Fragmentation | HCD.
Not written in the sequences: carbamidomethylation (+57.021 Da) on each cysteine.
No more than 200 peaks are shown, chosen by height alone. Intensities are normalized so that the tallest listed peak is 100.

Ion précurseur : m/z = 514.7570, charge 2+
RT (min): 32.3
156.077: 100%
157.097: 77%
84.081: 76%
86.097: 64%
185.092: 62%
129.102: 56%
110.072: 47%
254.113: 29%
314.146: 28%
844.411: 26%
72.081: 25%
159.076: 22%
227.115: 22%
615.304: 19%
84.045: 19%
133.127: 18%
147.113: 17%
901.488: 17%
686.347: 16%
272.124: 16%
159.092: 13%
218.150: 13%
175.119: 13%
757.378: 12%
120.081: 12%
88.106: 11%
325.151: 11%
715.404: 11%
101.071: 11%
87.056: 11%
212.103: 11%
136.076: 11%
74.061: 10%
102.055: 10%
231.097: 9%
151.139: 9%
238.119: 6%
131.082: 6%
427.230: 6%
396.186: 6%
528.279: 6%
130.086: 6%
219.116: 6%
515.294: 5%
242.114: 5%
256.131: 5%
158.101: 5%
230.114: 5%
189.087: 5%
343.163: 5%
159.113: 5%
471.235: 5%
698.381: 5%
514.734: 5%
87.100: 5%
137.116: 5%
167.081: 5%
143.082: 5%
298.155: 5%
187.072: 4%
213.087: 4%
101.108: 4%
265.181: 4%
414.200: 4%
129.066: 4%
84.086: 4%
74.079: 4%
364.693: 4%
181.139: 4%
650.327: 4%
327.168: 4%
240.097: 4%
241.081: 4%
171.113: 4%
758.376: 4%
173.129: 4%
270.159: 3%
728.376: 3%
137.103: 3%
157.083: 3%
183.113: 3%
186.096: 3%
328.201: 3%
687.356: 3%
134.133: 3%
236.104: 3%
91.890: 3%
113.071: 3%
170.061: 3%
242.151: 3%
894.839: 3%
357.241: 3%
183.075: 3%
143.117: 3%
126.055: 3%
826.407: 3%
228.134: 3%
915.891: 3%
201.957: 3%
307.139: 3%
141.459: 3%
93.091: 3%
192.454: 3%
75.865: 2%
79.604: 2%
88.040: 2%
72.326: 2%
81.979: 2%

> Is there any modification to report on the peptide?
The answer is no.

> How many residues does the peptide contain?
11 amino acid residues.

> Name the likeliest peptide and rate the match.
SPSAASTISAH
ID confidence: 0.99

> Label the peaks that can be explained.
74.061 = imm T | 86.097 = imm L/I | 87.100 = imm L/I 13C | 110.072 = imm H | 131.082 = internal-SA-CO | 143.082 = internal-AA | 156.077 = y1 | 157.097 = a2 | 158.101 = a2 13C | 159.076 = internal-SA | 167.081 = b2-H2O | 185.092 = b2 | 186.096 = b2 13C | 189.087 = internal-ST | 212.103 = internal-SAA-H2O | 227.115 = y2 | 230.114 = internal-SAA | 238.119 = internal-PSA-H2O | 254.113 = b3-H2O | 256.131 = internal-PSA | 272.124 = b3 | 314.146 = y3 | 325.151 = b4-H2O | 327.168 = internal-PSAA | 343.163 = b4 | 396.186 = b5-H2O | 414.200 = b5 | 427.230 = y4 | 471.235 = y10++ | 528.279 = y5 | 615.304 = y6 | 686.347 = y7 | 687.356 = y7 13C | 757.378 = y8 | 758.376 = y8 13C | 826.407 = y9-H2O | 844.411 = y9